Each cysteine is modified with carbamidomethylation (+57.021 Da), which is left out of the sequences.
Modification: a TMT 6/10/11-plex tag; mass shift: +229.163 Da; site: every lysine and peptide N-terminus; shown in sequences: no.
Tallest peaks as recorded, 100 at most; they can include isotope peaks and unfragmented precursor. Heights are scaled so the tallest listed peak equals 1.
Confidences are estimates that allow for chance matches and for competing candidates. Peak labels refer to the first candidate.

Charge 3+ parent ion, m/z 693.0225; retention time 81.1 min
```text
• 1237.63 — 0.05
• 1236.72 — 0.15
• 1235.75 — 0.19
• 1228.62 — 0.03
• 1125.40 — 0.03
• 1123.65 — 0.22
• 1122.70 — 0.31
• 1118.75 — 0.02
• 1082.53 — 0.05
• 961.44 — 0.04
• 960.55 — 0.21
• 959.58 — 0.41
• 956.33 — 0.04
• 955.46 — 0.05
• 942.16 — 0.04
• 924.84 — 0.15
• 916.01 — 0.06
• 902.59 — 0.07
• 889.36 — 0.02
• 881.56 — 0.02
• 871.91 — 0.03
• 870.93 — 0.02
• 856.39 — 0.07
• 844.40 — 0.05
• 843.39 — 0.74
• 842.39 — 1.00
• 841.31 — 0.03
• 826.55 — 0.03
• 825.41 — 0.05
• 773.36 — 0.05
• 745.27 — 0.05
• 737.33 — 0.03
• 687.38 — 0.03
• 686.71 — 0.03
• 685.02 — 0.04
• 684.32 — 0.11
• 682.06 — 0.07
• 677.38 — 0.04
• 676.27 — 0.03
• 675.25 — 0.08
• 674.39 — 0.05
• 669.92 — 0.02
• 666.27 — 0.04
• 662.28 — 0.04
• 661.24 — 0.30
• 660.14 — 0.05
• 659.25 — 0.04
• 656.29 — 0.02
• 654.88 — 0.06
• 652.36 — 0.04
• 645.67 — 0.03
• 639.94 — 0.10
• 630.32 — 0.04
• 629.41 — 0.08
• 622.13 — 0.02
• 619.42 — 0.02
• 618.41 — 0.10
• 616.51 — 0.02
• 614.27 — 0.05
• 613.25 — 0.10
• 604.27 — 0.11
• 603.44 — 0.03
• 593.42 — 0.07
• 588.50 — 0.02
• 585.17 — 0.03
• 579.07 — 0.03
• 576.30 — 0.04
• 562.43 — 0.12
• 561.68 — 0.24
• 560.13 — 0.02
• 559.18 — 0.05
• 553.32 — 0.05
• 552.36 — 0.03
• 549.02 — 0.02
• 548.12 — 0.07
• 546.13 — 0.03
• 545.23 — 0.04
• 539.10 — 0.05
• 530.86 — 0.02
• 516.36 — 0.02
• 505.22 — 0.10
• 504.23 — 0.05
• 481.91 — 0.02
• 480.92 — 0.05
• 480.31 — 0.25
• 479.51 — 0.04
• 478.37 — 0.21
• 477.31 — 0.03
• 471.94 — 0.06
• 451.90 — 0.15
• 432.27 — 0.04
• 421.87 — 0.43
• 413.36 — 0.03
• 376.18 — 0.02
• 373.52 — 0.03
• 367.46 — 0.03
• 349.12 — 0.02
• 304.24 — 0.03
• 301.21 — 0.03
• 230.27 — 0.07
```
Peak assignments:
230.27: y(2)
504.23: y(4)
603.44: y(5)
674.39: y(6)
842.39: y(8)
421.87: y(8)^2+
478.37: y(9)^2+
1118.75: y(10)
301.21: b(1)
432.27: b(2)
773.36: b(5)
902.59: b(6)
451.90: b(6)^2+
959.58: b(7)
480.31: b(7)^2+
1122.70: b(8)
561.68: b(8)^2+
1235.75: b(9)
618.41: b(9)^2+
924.84: b(15)^2+
960.55: b(7) 13C
1123.65: b(8) 13C
1236.72: b(9) 13C
Top candidate: AMINNEGYIPAAVHHPN (high, 99%)
Theoretical neutral mass: 2076.0414 Da
Error: +2.1 ppm
Cleavages seen: 11 of 16
Protein match: Protein kinase domain-containing protein (PAPYR_9050, A0ABQ8UAX5)
Protein's organism: Paratrimastix pyriformis
Neutral mass: 2076.046 Da
Peptide ends: one end was not made by the enzyme
Residues the ladder does not order: I3-N5, P10-A11, P16-N17

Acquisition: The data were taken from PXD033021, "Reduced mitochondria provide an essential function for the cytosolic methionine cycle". Sample organism: Paratrimastix pyriformis. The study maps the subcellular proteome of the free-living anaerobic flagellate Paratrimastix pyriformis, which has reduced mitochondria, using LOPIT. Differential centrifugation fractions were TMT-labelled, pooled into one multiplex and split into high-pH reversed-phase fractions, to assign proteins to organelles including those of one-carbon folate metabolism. Sample details: material: cells; tmt channels: differential centrifugation subcellular fractions (LOPIT). The proteins were cleaved with trypsin. Fragmentation: CID; instrument: Orbitrap Fusion. The fragment scans are low resolution (about ±0.5 m/z).